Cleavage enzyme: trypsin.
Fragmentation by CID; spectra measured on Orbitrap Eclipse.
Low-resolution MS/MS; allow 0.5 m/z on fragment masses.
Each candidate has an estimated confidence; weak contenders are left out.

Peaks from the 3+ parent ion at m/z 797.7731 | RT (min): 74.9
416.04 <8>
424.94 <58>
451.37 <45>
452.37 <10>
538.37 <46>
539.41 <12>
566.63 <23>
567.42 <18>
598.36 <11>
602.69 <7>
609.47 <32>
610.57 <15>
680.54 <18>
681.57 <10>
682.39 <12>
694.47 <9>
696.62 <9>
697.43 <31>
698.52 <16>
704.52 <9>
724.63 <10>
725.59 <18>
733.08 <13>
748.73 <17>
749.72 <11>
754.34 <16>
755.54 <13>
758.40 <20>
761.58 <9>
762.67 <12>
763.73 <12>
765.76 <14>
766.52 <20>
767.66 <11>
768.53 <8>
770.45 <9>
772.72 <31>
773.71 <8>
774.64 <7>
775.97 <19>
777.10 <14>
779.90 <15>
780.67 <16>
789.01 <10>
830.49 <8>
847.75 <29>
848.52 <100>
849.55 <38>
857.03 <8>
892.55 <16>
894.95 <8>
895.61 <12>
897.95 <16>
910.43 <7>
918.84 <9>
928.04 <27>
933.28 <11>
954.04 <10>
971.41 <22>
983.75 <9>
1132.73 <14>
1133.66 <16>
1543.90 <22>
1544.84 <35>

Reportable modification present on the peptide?
Reportable modification: yes; a TMTpro tag on K23.

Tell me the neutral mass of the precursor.
2390.297 Da = 3 × (m/z − 1.00728).

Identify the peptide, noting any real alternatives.
1) AELAAAAVGSSTTSINVPAAASK(tmtpro) 99%

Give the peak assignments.
y1	451.37
y2	538.37
y3	609.47
y4	680.54
y6	848.52
y6^2	424.94
y11^2	682.39
y13^2	775.97
y16^2	897.95
y17^2	933.28
b7	598.36
b8	697.43
b9	754.34
b17	1543.90
b17^2	772.72
y6-18^2	416.04
b11-18	910.43
y1 M+1	452.37
y2 M+1	539.41
y3 M+1	610.57
y4 M+1	681.57
b8 M+1	698.52
y6 M+1	849.55

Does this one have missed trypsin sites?
Count: 0.